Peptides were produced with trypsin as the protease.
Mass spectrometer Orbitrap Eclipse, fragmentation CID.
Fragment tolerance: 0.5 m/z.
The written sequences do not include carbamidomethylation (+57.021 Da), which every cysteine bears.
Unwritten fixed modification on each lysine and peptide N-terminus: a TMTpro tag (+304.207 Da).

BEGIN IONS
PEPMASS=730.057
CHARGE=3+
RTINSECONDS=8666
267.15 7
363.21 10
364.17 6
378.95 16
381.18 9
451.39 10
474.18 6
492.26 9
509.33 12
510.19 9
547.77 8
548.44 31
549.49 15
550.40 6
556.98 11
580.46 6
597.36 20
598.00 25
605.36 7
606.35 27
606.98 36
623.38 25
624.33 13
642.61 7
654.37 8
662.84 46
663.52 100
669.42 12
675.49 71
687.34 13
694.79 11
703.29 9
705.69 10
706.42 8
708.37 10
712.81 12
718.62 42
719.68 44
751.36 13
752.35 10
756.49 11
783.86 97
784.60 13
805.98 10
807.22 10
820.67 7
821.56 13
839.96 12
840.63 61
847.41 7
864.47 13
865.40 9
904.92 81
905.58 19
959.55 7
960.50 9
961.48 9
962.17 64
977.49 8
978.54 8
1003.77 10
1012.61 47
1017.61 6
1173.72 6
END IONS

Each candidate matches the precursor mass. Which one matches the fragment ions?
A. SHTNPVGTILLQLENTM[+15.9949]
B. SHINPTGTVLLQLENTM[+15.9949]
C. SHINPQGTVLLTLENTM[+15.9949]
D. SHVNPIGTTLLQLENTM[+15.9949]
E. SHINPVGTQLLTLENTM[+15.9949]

Which one? B, SHINPTGTVLLQLENTM[+15.9949]. Matched b and y fragment ions: 15 for A, 18 for B, 11 for C, 14 for D and 11 for E.

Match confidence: 99%
Fragment ions: 783.86 [b12++], 904.92 [b14++], 662.84 [b10++], 719.68 [b11++], 606.35 [b9++ or y5-NH3+], 623.38 [y5+], 597.36 [b9-H2O++], 378.95 [b4++], 864.47 [y7+], 624.33 [y5+ 13C], 751.36 [y6+], 839.96 [b13++], 756.49 [b4+], 556.98 [b8++], 363.21 [y3-H2O+], 961.48 [b15++], 492.26 [y4-H2O+], 381.18 [y3+], 865.40 [y7+ 13C], 977.49 [y8+], 642.61 [b3+], 847.41 [y7-NH3+], 605.36 [y5-H2O+], 267.15 [y2+], 959.55 [y8-H2O+], 580.46 [y10-H2O++]